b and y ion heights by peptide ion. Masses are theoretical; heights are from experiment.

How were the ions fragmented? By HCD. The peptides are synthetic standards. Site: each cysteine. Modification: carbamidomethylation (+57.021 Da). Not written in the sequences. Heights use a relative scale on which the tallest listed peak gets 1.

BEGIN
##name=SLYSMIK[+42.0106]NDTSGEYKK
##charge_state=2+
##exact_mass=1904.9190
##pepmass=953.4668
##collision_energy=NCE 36
147.113	0.150 y1
201.123	0.890 b2
275.208	0.310 y2
364.187	0.420 b3
438.271	0.360 y3
451.219	0.250 b4
567.314	0.060 y4
582.259	0.040 b5
606.299	0.150 y10^2+
624.335	0.280 y5
662.841	0.040 y11^2+
711.367	0.260 y6
812.415	0.520 y7
927.442	0.320 y8
1041.485	0.790 y9
1211.590	1.000 y10
1324.674	0.380 y11
1455.715	0.080 y12
1542.747	0.200 y13
END

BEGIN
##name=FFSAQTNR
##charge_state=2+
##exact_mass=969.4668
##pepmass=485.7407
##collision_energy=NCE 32
175.119	0.030 y1
289.162	0.020 y2
295.144	0.120 b2
382.176	0.030 b3
390.210	0.070 y3
518.268	0.110 y4
589.305	0.160 y5
676.337	1.000 y6
823.406	0.140 y7
END

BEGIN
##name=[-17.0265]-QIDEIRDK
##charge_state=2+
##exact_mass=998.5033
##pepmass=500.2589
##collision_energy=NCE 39
147.113	0.220 y1
225.123	0.440 b2
262.140	0.190 y2
266.166	0.060 y4^2+
330.687	0.140 y5^2+
340.150	0.390 b3
388.201	0.270 y6^2+
418.241	0.670 y3
444.743	0.020 y7^2+
469.193	0.060 b4
531.325	1.000 y4
660.367	0.460 y5
738.378	0.060 b6
775.394	0.760 y6
853.405	0.110 b7
END

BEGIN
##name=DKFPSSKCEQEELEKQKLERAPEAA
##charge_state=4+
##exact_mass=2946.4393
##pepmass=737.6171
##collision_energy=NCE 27
161.092	0.014 y2
244.129	0.236 b2
387.187	0.028 y4
391.198	0.278 b3
604.274	0.014 b10^2+
614.326	0.014 y6
620.854	0.042 y11^2+
655.307	0.014 b16^3+
666.676	0.014 y17^3+
685.375	0.014 y12^2+
698.005	0.028 b17^3+
741.917	0.028 y13^2+
743.368	0.042 y7
791.729	0.028 y20^3+
806.439	0.042 y14^2+
820.739	0.069 y21^3+
853.090	1.000 y22^3+
854.380	0.014 b14^2+
856.452	0.097 y8
870.960	0.042 y15^2+
902.113	0.417 y23^3+
929.792	0.028 b23^3+
934.989	0.028 y16^2+
984.547	0.028 y9
999.511	0.028 y17^2+
1079.526	0.042 y18^2+
1112.606	0.014 y10
1187.089	0.014 y20^2+
END

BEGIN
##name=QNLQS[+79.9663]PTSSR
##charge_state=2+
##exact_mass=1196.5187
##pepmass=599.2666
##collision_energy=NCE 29
175.119	0.100 y1
243.109	0.290 b2
262.151	0.170 y2
349.183	0.210 y3
356.193	0.180 b3
421.674	0.100 y7^2+
450.231	0.110 y4
478.216	0.080 y8^2+
547.283	1.000 y5
714.282	0.300 y6
842.340	0.050 y7
955.424	0.130 y8
1069.467	0.050 y9
END

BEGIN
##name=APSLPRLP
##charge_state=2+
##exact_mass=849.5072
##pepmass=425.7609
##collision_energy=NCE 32
169.097	0.120 b2
241.658	0.060 y4^2+
256.129	0.130 b3
369.213	0.020 b4
385.256	0.030 y3
390.242	0.110 y7^2+
482.309	1.000 y4
595.393	0.150 y5
682.425	0.550 y6
779.477	0.060 y7
END

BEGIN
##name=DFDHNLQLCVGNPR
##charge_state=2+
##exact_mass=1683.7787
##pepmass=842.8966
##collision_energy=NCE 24
272.172	0.344 y2
386.215	0.131 y3
443.236	0.414 y4
515.188	0.323 b4
542.305	0.141 y5
629.231	0.404 b5
654.336	1.000 y11^2+
702.335	0.626 y6
711.849	0.465 y12^2+
742.315	0.455 b6
785.383	0.565 y13^2+
815.419	0.545 y7
870.374	0.344 b7
943.478	0.788 y8
983.458	0.242 b8
1056.562	0.646 y9
1143.489	0.081 b9
1170.605	0.677 y10
1242.557	0.182 b10
1299.579	0.121 b11
1413.622	0.151 b12
END

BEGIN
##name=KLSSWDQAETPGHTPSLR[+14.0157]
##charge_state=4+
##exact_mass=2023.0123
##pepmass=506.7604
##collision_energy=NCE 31
189.135	0.090 y1
242.186	0.090 b2
243.655	0.050 y4^2+
293.500	0.070 y8^3+
301.668	0.060 b5^2+
329.218	0.070 b3
359.182	0.040 b6^2+
362.709	0.200 y6^2+
389.251	0.040 y3
391.219	0.080 y7^2+
416.250	0.090 b4
423.211	0.040 b7^2+
439.746	1.000 y8^2+
458.730	0.020 b8^2+
486.303	0.570 y4
490.270	0.550 y9^2+
554.791	0.150 y10^2+
587.351	0.330 y5
590.309	0.350 y11^2+
602.330	0.160 b5
654.339	0.040 y12^2+
711.852	0.020 y13^2+
717.357	0.360 b6
724.410	0.100 y6
781.432	0.140 y7
845.415	0.170 b7
878.484	0.270 y8
916.452	0.070 b8
979.532	0.020 y9
1045.495	0.010 b9
END

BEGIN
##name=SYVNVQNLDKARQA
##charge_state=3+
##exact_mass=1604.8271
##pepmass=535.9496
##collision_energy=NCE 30
218.114	0.010 y2
251.103	0.360 b2
350.171	0.050 b3
374.215	0.030 y3
445.252	0.060 y4
458.254	0.030 y8^2+
522.283	0.160 y9^2+
571.817	0.240 y10^2+
573.347	0.090 y5
628.839	0.730 y11^2+
678.373	1.000 y12^2+
688.374	0.100 y6
759.905	0.050 y13^2+
801.458	0.040 y7
915.501	0.090 y8
1043.559	0.060 y9
1142.628	0.020 y10
END

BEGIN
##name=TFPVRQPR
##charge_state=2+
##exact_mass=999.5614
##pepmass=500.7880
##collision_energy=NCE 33
175.119	1.000 y1
249.123	0.226 b2
272.172	0.145 y2
376.730	0.936 y6^2+
400.230	0.161 y3
450.264	0.242 y7^2+
556.331	0.048 y4
601.346	0.065 b5
655.400	0.048 y5
729.404	0.065 b6
752.453	0.419 y6
END

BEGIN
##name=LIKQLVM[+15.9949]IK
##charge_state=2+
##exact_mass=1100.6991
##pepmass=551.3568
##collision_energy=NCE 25
227.175	0.133 b2
438.273	1.000 y7^2+
494.815	0.200 y8^2+
506.301	0.067 y4
619.385	0.133 y5
747.443	0.333 y6
875.538	0.333 y7
END

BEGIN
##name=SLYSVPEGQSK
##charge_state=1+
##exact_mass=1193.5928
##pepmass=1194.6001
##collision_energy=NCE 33
201.123	0.070 b2
234.145	0.030 y2
362.203	0.020 y3
364.187	0.050 b3
419.225	0.170 y4
451.219	0.050 b4
548.267	0.030 y5
645.320	1.000 y6
744.389	0.060 y7
831.421	0.040 y8
994.484	0.030 y9
END

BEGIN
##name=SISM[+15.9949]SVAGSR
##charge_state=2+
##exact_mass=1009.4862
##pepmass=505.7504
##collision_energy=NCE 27
175.119	0.030 y1
201.123	0.390 b2
262.151	0.020 y2
288.155	0.080 b3
319.172	0.160 y3
362.176	0.050 y7^2+
390.210	0.370 y4
405.692	0.690 y8^2+
435.191	0.020 b4
462.234	0.040 y9^2+
489.278	0.160 y5
522.223	0.020 b5
576.310	0.570 y6
723.345	0.150 y7
810.377	1.000 y8
END